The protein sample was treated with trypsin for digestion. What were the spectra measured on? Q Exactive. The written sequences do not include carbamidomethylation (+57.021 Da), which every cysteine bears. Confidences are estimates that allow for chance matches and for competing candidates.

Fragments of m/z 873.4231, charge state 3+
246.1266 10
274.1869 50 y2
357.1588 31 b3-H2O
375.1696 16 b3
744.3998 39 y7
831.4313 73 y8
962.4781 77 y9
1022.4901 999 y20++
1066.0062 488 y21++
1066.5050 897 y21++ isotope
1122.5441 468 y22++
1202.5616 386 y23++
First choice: LTCISPYSAAIALGSEMSGGIQDVR with a sodium ion in place of a proton (+21.982 Da) (unlocalised), probability 40%
Neutral mass: 2617.247 Da